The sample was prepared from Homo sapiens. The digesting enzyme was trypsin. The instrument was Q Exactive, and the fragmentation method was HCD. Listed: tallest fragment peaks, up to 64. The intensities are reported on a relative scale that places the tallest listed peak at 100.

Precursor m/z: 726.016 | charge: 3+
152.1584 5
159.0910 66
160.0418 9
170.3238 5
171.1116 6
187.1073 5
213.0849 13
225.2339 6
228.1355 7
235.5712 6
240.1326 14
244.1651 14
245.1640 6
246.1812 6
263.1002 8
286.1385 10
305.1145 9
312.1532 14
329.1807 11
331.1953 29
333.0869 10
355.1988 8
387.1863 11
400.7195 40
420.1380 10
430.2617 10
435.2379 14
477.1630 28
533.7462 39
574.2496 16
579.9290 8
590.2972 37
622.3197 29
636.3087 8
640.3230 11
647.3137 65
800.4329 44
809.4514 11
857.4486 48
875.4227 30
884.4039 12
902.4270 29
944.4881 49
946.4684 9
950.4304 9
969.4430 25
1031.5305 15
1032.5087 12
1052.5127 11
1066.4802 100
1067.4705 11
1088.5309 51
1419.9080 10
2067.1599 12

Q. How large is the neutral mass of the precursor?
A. Take the m/z, subtract 1.00728, multiply what remains by 3, and you get 2175.026 Da.

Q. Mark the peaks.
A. 244.1651 y2 +PK; 331.1953 y3 +S; 430.2617 y4 +V; 590.2972 y5 +C(cam); 800.4329 y7 +PL; 400.7195 y7²⁺; 857.4486 y8 +G; 944.4881 y9 +S; 1031.5305 y10 +S; 1088.5309 y11 +G; 329.1807 b3 +EKA; 640.3230 b6 +PDV; 902.4270 b8 +FD; 240.1326 b2-H2O; 312.1532 b3-NH3; 622.3197 b6-H2O; 884.4039 b8-H2O; 187.1073 internal VS; 213.0849 internal PD; 263.1002 internal FD; 355.1988 internal SGPL; 574.2496 internal PDVFD; 159.0910 W immonium

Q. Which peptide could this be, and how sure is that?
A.
1. EKAPDVFDWGSSGPLC(cam)VSPK [99%]

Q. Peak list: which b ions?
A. b3, b6 and b8.

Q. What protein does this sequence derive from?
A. Complement component C1q receptor (CD93, Q9NPY3), residues 242 to 261.

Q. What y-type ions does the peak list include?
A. y2, y3, y4, y5, y7, y8, y9, y10 and y11.